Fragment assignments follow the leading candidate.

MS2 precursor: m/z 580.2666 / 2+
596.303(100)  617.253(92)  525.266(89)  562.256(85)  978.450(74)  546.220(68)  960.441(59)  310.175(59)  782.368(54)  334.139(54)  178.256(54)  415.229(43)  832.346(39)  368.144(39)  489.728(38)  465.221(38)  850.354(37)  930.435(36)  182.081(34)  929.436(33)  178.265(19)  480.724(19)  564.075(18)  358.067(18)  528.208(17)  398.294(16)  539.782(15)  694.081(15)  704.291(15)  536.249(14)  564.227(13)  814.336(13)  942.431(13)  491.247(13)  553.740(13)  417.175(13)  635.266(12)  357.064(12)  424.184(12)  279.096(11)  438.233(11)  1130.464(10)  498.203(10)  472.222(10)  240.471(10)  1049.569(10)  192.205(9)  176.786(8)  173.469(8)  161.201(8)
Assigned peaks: y1 +Y at 182.081, y2 +K at 310.175, y3 +Q at 438.233, y4 +S at 525.266, y5 +A at 596.303, y7 +GE at 782.368, y8 +F at 929.436, y8++ at 465.221, b5 at 564.227, b6 +A at 635.266, b8 +SQ at 850.354, b9 +K at 978.450, b9++ at 489.728, b4-H2O at 417.175, b5-H2O at 546.220, b6-H2O at 617.253, b7-H2O at 704.291, b8-H2O at 832.346, b9-H2O at 960.441, b9-H2O++ at 480.724, internal-FGE at 334.139, internal-ASQK at 415.229, y8 iso1 at 930.435
Assignment: ETFGEASQKY [very strong, 99%]
Modified residues: none
Formula: C51H74N12O19
Calculated monoisotopic mass: 1158.5193 Da
Precursor mass error: -0.6 ppm
Matched intensity: 68%
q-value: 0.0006
Protein match: Mediator of RNA polymerase II transcription subunit 13-like (MED13L, Q71F56)
Residues: 1814-1823
Species: Homo sapiens
Residues whose order the peaks leave open: E1-T2, G4-E5

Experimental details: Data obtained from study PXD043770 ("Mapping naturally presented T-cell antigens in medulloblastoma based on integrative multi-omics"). The sample derives from Homo sapiens. Sample conditions: material: brain tumor tissue; clinical group: medulloblastoma; extract: HLA class I immunoprecipitation (W6/32). No protease was added before measurement. Recorded with CID fragmentation (instrument: Orbitrap Fusion Lumos).